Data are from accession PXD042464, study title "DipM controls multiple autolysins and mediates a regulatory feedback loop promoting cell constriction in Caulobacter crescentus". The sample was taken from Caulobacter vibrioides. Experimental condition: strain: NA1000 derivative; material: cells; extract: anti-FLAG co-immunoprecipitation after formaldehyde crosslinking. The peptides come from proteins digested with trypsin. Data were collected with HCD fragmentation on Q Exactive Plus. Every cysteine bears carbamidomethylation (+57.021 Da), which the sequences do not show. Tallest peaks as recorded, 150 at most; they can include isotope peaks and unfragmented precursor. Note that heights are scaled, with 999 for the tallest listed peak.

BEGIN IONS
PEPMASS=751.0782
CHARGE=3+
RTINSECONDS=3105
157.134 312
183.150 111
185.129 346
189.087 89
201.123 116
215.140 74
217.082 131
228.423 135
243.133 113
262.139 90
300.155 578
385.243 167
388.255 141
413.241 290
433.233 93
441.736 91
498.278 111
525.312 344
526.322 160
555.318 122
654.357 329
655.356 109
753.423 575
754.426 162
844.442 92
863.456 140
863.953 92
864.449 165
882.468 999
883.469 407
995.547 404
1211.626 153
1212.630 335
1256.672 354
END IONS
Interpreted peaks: y4+ 388.26, y5+ +H 525.31, y6+ +E 654.36, y7+ +V 753.42, y8+ +E 882.47, y8++ 441.74, y9+ +I 995.55, y9++ 498.28, y11+ +SE 1211.63, y16++ 863.46, b2+ +LA 185.13, b3+ +D 300.16, b4+ +I 413.24, b5+ +L 526.32, b12+ 1256.67, y8-H2O+ 864.45, b11-H2O++ 555.32, a2+ 157.13, a4+ 385.24, internal DT-CO 189.09, internal LS 201.12, internal EI-CO 215.14, internal DT 217.08, internal EI 243.13, y6+ iso1 655.36, y7+ iso1 754.43, y16++ iso1 863.95, y8+ iso1 883.47
Top hit: LADILKDTGLSEIEVEHAGLK [0.99]
Modified residues: none
Monoisotopic mass: 2250.2107 Da
Mass error: +0.9 ppm
Explained intensity: 89%
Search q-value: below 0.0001
Protein match: Biotin carboxyl carrier protein of acetyl-CoA carboxylase (CCNA_01960, A0A0H3C9I8)
Location: 24-44
Neutral mass: 2250.213 Da
Order taken from the database: L1-A2, K6-L10, S11-E12, A18-K21